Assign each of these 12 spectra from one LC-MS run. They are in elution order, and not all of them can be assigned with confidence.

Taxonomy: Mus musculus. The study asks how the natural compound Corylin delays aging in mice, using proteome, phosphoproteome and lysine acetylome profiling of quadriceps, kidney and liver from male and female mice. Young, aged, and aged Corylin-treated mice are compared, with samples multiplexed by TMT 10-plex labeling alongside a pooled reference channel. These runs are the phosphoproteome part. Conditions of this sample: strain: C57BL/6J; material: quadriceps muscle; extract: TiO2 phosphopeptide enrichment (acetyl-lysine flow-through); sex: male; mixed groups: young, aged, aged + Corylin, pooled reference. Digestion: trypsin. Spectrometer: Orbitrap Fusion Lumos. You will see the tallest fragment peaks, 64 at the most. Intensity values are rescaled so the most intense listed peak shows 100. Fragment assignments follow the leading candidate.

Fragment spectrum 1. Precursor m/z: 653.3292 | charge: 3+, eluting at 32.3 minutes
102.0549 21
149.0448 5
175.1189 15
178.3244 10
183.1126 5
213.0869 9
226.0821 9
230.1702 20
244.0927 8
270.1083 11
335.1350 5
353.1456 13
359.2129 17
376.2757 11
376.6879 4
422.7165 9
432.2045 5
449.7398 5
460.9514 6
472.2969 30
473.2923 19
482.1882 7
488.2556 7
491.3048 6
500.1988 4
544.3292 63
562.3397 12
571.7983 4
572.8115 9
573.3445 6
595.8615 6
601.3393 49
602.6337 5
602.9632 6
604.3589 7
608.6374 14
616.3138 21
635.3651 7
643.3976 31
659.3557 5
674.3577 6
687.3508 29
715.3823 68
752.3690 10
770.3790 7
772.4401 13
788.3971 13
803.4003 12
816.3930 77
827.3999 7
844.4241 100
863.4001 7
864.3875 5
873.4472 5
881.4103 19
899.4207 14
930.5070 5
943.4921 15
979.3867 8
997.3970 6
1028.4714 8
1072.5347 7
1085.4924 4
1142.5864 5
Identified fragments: none
Rank 1: no confident match
Observed mass: 1956.966 Da

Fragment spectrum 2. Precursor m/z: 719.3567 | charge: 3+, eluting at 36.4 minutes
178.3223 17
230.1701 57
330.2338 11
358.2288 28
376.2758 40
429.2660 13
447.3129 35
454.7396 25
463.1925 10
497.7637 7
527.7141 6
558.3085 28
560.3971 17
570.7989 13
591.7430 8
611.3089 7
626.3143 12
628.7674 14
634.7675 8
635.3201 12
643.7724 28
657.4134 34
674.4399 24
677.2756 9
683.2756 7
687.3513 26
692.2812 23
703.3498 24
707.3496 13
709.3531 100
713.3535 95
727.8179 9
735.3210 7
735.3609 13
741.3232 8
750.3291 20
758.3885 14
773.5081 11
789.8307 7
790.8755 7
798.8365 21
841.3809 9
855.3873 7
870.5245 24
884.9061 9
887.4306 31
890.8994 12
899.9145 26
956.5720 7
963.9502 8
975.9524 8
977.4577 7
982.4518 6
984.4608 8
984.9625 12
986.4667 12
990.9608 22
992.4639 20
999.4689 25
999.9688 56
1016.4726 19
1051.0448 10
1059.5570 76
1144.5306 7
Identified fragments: none
Rank 1: no confident match
Observed mass: 2155.048 Da

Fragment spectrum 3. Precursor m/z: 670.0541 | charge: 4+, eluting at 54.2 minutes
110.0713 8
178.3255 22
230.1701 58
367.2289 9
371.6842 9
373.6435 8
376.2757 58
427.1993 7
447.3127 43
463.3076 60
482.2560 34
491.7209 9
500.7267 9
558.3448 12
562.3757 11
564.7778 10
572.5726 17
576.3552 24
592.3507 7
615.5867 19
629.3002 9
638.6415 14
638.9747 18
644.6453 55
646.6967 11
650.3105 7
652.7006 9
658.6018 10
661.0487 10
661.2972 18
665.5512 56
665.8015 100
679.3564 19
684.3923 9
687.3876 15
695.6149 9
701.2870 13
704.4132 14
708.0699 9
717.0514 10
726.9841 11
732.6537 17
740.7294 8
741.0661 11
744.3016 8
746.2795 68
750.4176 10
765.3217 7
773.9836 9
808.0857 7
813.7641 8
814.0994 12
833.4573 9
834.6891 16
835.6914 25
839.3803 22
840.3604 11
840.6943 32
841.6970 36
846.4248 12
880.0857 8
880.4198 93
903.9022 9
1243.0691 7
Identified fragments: y1 +K(tmt) at 376.2757, y2 +A at 447.3127, y3 +E at 576.3552, y4 +Q at 704.4132, y6++ +EE(ca) at 500.7267, y13+++ at 644.6453, y15+++ +C(mmts)D at 732.6537, b1 +(tmt)-H at 367.2289, b2 +D at 482.2560, b4 +C(mmts)D at 746.2795, b4++ at 373.6435, b7++ +LLR at 564.7778, b8++ +E at 629.3002, b11++ +QYE at 839.3803, b12++ +E at 903.9022, b13+++ +E(ca) at 658.6018, b14+++ +Q at 701.2870, b15+++ +E at 744.3016, y3-H2O at 558.3448, y4-NH3 at 687.3876, y5-H2O++ at 427.1993, y6-H2O++ at 491.7209, precursor-H2O++++ at 665.5512, precursor-NH3++++ at 665.8015, H immonium at 110.0713, cleaved tag at 230.1701
Rank 1: (tmt)-HDC(mmts)DLLREQYEEEQEAK(tmt) and a calcium ion in place of two protons (+37.947 Da), position not fixed by the fragments (90%)
Observed mass: 2676.187 Da

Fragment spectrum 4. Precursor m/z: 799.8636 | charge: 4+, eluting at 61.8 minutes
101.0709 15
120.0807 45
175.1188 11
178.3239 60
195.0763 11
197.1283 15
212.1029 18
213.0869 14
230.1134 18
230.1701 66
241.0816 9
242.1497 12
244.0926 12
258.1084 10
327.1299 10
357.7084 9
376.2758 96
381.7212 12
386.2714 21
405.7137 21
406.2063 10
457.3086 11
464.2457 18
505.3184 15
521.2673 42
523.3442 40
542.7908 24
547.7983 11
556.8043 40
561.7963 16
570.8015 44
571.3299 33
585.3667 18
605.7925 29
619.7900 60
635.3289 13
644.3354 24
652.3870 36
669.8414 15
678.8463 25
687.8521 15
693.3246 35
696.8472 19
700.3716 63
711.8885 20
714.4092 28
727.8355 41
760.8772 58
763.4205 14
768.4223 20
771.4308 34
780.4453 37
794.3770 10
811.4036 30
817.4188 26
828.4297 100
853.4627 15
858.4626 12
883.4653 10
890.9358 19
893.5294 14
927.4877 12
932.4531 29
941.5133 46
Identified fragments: y1 +K(tmt) at 376.2758, y2 +F at 523.3442, y3 +E at 652.3870, y4 +Q at 780.4453, y5 +I at 893.5294, b1 +(tmt)-R at 386.2714, b2 +A at 457.3086, b4 +GA at 585.3667, b5 +E at 714.4092, b5++ at 357.7084, b6 +G at 771.4308, b7 +S at 858.4626, b10++ +S(ph)NV at 619.7900, b11++ +F at 693.3246, y4-NH3 at 763.4205, y4-H2O++ at 381.7212, b8-H3PO4 at 927.4877, b8-H3PO4++ at 464.2457, b9-H3PO4++ at 521.2673, b10-H3PO4++ at 570.8015, b11-H3PO4++ at 644.3354, b12-H3PO4++ at 727.8355, internal QT-H2O at 212.1029, internal QT at 230.1134, internal QI at 242.1497, internal DQ at 244.0926, internal QE at 258.1084, Q immonium at 101.0709, F immonium at 120.0807, cleaved tag at 230.1701
Rank 1: (tmt)-RAGAEGSS(ph)NVFS(ph)MFDQTQIQEFK(tmt) with an M+1 precursor (35%); (tmt)-RAGAEGSS(ph)NVFSMFDQT(ph)QIQEFK(tmt) with an M+1 precursor (25%); (tmt)-RAGAEGSS(ph)NVFSMFDQT(ph)Q(deam)IQEFK(tmt) (15%); (tmt)-RAGAEGSS(ph)NVFSMFDQ(deam)T(ph)QIQEFK(tmt) (15%)
Protein: Myosin regulatory light chain 11 (Myl11, P97457)
Observed mass: 3195.425 Da (M+1 peak)

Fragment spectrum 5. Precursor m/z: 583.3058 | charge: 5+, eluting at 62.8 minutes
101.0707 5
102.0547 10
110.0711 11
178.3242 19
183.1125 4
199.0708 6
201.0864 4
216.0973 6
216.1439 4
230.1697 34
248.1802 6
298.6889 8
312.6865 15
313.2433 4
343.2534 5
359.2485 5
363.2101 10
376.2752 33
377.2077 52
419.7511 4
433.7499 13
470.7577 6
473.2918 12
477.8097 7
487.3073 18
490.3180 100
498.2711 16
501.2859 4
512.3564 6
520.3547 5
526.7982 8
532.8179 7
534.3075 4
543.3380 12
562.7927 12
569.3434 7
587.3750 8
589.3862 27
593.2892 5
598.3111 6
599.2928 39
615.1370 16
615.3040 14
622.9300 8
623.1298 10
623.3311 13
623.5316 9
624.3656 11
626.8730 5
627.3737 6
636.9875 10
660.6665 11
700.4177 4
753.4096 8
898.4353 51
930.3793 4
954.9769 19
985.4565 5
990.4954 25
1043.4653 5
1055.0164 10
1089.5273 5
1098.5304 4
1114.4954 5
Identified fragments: none
Rank 1: not identified
Observed mass: 2911.493 Da

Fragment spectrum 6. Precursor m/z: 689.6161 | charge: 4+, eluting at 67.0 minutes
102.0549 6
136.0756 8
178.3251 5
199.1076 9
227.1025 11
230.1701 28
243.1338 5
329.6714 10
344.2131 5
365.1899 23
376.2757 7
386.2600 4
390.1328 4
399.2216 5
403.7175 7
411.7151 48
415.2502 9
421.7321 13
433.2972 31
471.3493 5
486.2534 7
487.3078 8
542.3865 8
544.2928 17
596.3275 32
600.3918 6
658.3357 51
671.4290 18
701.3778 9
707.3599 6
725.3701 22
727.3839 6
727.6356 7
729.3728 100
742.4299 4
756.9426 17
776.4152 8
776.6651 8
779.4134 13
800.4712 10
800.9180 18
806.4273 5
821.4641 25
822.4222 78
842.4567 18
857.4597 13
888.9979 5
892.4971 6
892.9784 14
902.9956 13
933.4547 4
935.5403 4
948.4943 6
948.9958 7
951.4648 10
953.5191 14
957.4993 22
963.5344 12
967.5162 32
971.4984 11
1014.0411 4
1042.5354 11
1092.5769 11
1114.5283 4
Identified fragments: y1 +K(tmt) at 376.2757, y2 +G at 433.2972, y3 +M(diox) at 596.3275, y4 +E at 725.3701, y5 +P at 822.4222, y5++ at 411.7151, y6 +E at 951.4648, y7 +Y at 1114.5283, y9++ +K(tmt)E at 800.9180, y10++ +L at 857.4597, y11++ +A at 892.9784, y12++ +E at 957.4993, y13++ +I at 1014.0411, b1 +(tmt)-N at 344.2131, b2 +A at 415.2502, b3 +E at 544.2928, b4 +N at 658.3357, b5 +A at 729.3728, b6 +I at 842.4567, b7 +E at 971.4984, b8 +A at 1042.5354, b10++ +LK(tmt) at 756.9426, b11++ +E at 821.4641, b12++ +Y at 902.9956, b13++ +E at 967.5162, y4-H2O at 707.3599, y6-H2O at 933.4547, y12-H2O++ at 948.4943, a5 at 701.3778, internal EP-CO at 199.1076, internal EP at 227.1025, internal IE at 243.1338, internal PEM(diox) at 390.1328, internal LK(tmt) at 471.3493, internal K(tmt)E at 487.3078, internal ALK(tmt) at 542.3865, internal LK(tmt)E at 600.3918, internal EALK(tmt) at 671.4290, internal K(tmt)EYE at 779.4134, E immonium at 102.0549, Y immonium at 136.0756, cleaved tag at 230.1701, y12-H2O++ isotope at 948.9958
Rank 1: (tmt)-NAENAIEALK(tmt)EYEPEM(diox)GK(tmt) (90%)
PTMs: a TMT 6/10/11-plex tag on the N-terminus, a TMT 6/10/11-plex tag on K10, dioxidation on M16 and a TMT 6/10/11-plex tag on K18
Observed mass: 2754.435 Da
Residues whose order the peaks leave open: none

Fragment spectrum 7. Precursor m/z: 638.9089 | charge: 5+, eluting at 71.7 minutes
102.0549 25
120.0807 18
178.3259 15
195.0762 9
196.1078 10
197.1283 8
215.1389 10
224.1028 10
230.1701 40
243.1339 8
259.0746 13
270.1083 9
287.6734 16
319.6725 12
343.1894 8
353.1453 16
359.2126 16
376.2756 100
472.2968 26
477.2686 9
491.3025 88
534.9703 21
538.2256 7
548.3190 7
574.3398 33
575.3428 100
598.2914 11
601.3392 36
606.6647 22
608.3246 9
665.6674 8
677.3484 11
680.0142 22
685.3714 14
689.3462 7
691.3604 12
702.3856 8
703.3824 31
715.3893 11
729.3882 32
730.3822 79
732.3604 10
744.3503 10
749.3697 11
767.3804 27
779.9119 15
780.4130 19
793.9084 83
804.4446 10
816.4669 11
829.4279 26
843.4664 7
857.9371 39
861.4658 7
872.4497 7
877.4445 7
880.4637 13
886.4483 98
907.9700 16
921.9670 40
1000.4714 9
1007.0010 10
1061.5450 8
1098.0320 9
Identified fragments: y1 +K(tmt) at 376.2756, y2 +N(deam) at 491.3025, y3++ +M(ox) at 319.6725, y4 +E at 767.3804, y5 +I at 880.4637, b1 +(tmt)-E at 359.2126, b2 +L at 472.2968, b3 +E at 601.3392, b4 +E at 730.3822, b5 +I at 843.4664, b8++ +SER at 608.3246, b10++ +LE at 729.3882, b11++ +E at 793.9084, b12++ +A at 829.4279, b13++ +G at 857.9371, b14++ +G at 886.4483, b15++ +A at 921.9670, y3-CH4SO at 574.3398, y3-CH4SO++ at 287.6734, y4-CH4SO at 703.3824, y4-H2O at 749.3697, y5-CH4SO at 816.4669, y7-H2O at 1061.5450, y11-H3PO4++ at 689.3462, b14-H2O++ at 877.4445, b17-H3PO4++ at 1007.0010, a4 at 702.3856, internal LE-CO at 215.1389, internal LE at 243.1339, E immonium at 102.0549, cleaved tag at 230.1701, y3-CH4SO isotope at 575.3428
Rank 1: (tmt)-ELEEISERLEEAGGATS(ph)AQIEM(ox)N(deam)K(tmt) with an M+1 precursor (90%)
PTMs: a TMT 6/10/11-plex tag on the N-terminus, phosphorylation on S17, oxidation on M22, deamidation on N23 and a TMT 6/10/11-plex tag on K24
Observed mass: 3189.508 Da (M+1 peak)
Residues whose order the peaks leave open: S6-R8, L9-E10, T16-Q19

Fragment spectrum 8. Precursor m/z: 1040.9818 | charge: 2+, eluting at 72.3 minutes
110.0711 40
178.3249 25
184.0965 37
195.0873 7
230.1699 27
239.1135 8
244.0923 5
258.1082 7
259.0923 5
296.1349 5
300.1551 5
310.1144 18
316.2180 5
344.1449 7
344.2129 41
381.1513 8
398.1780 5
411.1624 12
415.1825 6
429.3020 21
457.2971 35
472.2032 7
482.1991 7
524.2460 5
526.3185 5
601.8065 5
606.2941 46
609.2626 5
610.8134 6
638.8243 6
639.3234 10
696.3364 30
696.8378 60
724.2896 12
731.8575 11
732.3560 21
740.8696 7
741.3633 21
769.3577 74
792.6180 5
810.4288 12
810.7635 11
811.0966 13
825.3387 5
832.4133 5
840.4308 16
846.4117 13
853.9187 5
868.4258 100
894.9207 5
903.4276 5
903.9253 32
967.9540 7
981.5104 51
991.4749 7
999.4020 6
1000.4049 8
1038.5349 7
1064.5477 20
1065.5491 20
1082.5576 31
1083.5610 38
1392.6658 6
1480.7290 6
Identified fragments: y8 at 999.4020, b1 +(tmt)-N at 344.2129, b2 +I at 457.2971, b3 +C(mmts) at 606.2941, b4 +Y at 769.3577, b5 +V at 868.4258, b6 +I at 981.5104, b7 +T at 1082.5576, b9++ +HG at 638.8243, b10++ +D at 696.3364, b11++ +A at 731.8575, b13++ +K(succ)D at 903.4276, y2-H2O at 258.1082, y2-NH3 at 259.0923, b7-H2O at 1064.5477, a1 at 316.2180, a2 at 429.3020, a4 at 741.3633, a5 at 840.4308, internal HG at 195.0873, internal TH at 239.1135, internal DQ at 244.0923, internal THG at 296.1349, internal AK(succ) at 300.1551, internal HGD at 310.1144, internal K(succ)D at 344.1449, internal HGDA at 381.1513, internal THGD at 411.1624, internal DAK(succ) at 415.1825, internal K(succ)DQ at 472.2032, H immonium at 110.0711, cleaved tag at 230.1699, b7-H2O isotope at 1065.5491, b7 isotope at 1083.5610
Rank 1: (tmt)-NIC(mmts)YVITHGDAK(succ)DQE (90%)
PTMs: a TMT 6/10/11-plex tag on the N-terminus, methylthio (MMTS) blocking on C3 and succinylation on K12
Observed mass: 2079.949 Da
Residues whose order the peaks leave open: H8-G9, K12-D13, Q14-E15

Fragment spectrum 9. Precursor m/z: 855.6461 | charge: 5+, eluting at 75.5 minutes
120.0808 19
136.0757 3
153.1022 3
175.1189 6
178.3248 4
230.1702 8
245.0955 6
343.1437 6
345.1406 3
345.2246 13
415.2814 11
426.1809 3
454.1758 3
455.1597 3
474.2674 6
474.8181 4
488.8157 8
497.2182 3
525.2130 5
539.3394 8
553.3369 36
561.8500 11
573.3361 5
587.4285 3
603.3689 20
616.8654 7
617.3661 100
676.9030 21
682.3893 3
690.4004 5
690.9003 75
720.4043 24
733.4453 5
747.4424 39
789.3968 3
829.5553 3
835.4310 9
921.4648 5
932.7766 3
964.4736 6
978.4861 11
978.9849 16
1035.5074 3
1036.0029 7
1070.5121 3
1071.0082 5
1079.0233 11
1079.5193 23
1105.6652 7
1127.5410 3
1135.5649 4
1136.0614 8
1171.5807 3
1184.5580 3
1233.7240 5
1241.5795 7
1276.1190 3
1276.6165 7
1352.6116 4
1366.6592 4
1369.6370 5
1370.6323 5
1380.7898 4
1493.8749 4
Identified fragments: y1 +R at 175.1189, y20+++ at 932.7766, b1 +(tmt)-K(tmt) at 587.4285, b3 +EI at 829.5553, b3++ at 415.2814, b4++ +F at 488.8157, b5 +E at 1105.6652, b5++ at 553.3369, F immonium at 120.0808, Y immonium at 136.0757, cleaved tag at 230.1702
Rank 1: (tmt)-K(tmt)EIFELMQT(ph)DLEM(ox)VTEDLAQK(tmt)VNRPY(ph)LR with an M+1 precursor (20%); (tmt)-K(tmt)EIFELMQTDLEM(ox)VT(ph)EDLAQK(tmt)VNRPY(ph)LR with an M+1 precursor (15%); (tmt)-K(tmt)EIFELM(ox)QT(ph)DLEMVT(ph)EDLAQK(tmt)VNRPYLR with an M+1 precursor (10%); (tmt)-K(tmt)EIFELMQT(ph)DLEM(ox)VT(ph)EDLAQK(tmt)VNRPYLR with an M+1 precursor (5%); anything else (50%)
Observed mass: 4273.194 Da (M+1 peak)

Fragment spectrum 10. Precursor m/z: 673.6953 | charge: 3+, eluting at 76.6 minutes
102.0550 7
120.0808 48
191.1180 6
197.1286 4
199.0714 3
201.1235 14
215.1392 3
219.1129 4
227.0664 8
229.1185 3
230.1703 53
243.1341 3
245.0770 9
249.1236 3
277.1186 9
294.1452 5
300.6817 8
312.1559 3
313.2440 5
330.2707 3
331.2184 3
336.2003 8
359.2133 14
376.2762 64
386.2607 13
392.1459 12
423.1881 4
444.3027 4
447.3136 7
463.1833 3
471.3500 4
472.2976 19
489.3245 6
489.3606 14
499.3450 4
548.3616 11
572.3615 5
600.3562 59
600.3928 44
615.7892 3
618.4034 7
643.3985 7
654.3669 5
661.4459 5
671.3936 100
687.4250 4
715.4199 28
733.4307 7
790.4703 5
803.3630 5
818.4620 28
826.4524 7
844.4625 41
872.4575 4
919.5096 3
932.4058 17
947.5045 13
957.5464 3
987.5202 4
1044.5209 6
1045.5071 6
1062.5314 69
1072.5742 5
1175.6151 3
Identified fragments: y1 +K(tmt) at 376.2762, y2 +I at 489.3606, y3 +E at 618.4034, y4 +D at 733.4307, y7 +N(-nh3)IE at 1072.5742, b1 +(tmt)-E at 359.2133, b2 +L at 472.2976, b3 +Q at 600.3562, b4 +A at 671.3936, b5 +F at 818.4620, b6 +E at 947.5045, b7 +N(-nh3) at 1044.5209, y2-H2O at 471.3500, y3-H2O at 600.3928, y4-H2O at 715.4199, y5-H2O at 844.4625, y6-H2O at 957.5464, b4-NH3 at 654.3669, a1 at 331.2184, a2 at 444.3027, a3 at 572.3615, a4 at 643.3985, a5 at 790.4703, a6 at 919.5096, internal AF-CO at 191.1180, internal EN(-nh3)-CO at 199.0714, internal IE-CO at 215.1392, internal AF at 219.1129, internal EN(-nh3) at 227.0664, internal IE at 243.1341, internal ED at 245.0770, internal FE-CO at 249.1236, internal FE at 277.1186, E immonium at 102.0550, F immonium at 120.0808, cleaved tag at 230.1703
Rank 1: (tmt)-ELQAFEN(-nh3)IEDEIK(tmt) (75%); anything else (25%)
Observed mass: 2018.064 Da

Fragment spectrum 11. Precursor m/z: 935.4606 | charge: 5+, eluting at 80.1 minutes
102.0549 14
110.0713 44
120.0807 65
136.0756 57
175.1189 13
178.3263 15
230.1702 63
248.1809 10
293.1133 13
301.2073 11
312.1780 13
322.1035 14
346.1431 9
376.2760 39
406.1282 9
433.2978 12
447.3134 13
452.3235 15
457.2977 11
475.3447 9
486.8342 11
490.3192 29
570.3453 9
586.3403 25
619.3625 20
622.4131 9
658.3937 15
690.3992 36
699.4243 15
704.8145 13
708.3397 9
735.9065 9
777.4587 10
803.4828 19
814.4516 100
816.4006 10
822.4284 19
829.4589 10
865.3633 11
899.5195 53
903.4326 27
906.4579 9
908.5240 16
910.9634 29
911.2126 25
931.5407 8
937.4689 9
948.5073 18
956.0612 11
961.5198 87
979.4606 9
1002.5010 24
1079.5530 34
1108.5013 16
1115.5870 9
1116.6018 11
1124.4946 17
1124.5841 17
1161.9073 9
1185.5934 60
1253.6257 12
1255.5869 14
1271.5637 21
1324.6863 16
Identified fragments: y1 +R at 175.1189, y2 +H at 312.1780, y6 at 816.4006, y7 +S at 903.4326, y8 +V at 1002.5010, y9 +I at 1115.5870, y16++ at 1079.5530, y18++ +PD at 1185.5934, b2 +(tmt)-LN at 457.2977, b3 +E at 586.3403, b4 +I at 699.4243, b5 +D at 814.4516, b6 +F at 961.5198, b7 +Y at 1124.5841, b8 +E at 1253.6257, internal YE at 293.1133, internal PDK(tmt) at 570.3453, E immonium at 102.0549, H immonium at 110.0713, F immonium at 120.0807, Y immonium at 136.0756, cleaved tag at 230.1702
Rank 1: (tmt)-LNEIDFYEAFMEEPMTIPDK(tmt)PNSEEEIVSFVEEHR with an M+1 precursor (90%)
PTMs: a TMT 6/10/11-plex tag on the N-terminus and a TMT 6/10/11-plex tag on K20
Protein: Calsequestrin-1 (Casq1, O09165)
Observed mass: 4672.267 Da (M+1 peak)
Residues whose order the peaks leave open: L1-N2, A9-I17, P18-D19, K20-E26, F30-E33

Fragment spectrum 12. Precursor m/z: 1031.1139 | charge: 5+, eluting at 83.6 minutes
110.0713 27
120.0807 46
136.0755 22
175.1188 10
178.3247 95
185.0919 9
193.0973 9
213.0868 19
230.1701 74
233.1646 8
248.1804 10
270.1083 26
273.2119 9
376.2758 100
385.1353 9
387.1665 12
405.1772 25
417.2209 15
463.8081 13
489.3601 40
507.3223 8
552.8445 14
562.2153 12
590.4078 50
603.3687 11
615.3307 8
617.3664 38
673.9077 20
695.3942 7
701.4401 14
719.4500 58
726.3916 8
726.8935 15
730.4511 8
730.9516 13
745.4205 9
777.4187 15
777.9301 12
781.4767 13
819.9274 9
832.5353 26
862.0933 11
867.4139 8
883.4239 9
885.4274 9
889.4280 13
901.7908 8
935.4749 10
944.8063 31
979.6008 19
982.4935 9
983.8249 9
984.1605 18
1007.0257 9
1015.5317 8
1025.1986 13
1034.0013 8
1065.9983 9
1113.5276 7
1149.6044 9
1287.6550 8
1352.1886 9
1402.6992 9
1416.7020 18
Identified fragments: y1 +K(tmt) at 376.2758, y2 +L at 489.3601, y3 +T at 590.4078, y4 +E at 719.4500, y5 +L at 832.5353, y6 +F at 979.6008, b4++ at 463.8081, b5++ +S at 507.3223, b8++ +M(ox)YE at 726.8935, b9++ +T at 777.4187, b13++ at 1065.9983, b18+++ at 889.4280, b21+++ +IVA at 983.8249, y4-H2O at 701.4401, b14-H2O++ at 1113.5276, internal DP-CO at 185.0919, internal DP at 213.0868, internal PDG at 270.1083, internal DPDG at 385.1353, internal PDGYE at 562.2153, H immonium at 110.0713, F immonium at 120.0807, Y immonium at 136.0755, cleaved tag at 230.1701, b21+++ isotope at 984.1605
Rank 1: (tmt)-LK(tmt)PESM(ox)YETW(diox)EDDLDGIHIVAFAEEADPDGYEFLETLK(tmt) (35%); anything else (65%)
Observed mass: 5150.533 Da